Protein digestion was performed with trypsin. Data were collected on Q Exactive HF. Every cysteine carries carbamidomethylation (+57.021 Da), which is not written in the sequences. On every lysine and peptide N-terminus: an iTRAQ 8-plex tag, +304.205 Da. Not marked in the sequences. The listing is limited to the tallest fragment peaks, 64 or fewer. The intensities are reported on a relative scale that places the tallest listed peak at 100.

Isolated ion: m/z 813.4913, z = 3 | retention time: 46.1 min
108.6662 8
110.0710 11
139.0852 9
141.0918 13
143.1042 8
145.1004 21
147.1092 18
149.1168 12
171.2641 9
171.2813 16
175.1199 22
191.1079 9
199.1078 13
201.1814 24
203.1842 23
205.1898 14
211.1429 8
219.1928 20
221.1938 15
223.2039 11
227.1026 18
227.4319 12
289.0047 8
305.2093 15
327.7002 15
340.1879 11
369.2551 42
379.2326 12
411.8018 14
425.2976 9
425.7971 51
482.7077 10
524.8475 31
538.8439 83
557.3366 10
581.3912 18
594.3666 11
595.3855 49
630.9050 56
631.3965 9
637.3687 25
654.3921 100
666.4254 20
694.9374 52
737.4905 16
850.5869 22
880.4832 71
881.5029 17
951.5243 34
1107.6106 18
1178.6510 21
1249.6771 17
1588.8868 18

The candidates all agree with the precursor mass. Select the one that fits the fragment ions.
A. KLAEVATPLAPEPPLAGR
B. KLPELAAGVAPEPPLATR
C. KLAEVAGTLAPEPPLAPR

B; KLPELAAGVAPEPPLATR.

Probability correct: 0.99
Peak annotations: 175.1199: y1, 199.1078: int(PE-CO), 211.1429: int(LP), 227.1026: int(PE), 305.2093: whole tag, 327.7002: y6^2, 369.2551: b1^2, 379.2326: int(PPLA), 425.7971: b2^2, 538.8439: b4^2, 557.3366: y5, 595.3855: b5^2, 630.9050: b6^2, 637.3687: y6-NH3, 654.3921: y6, 666.4254: b7^2, 694.9374: b8^2, 850.5869: b2, 880.4832: y8, 951.5243: y9, 1107.6106: y11, 1178.6510: y12, 1249.6771: y13, 1588.8868: y16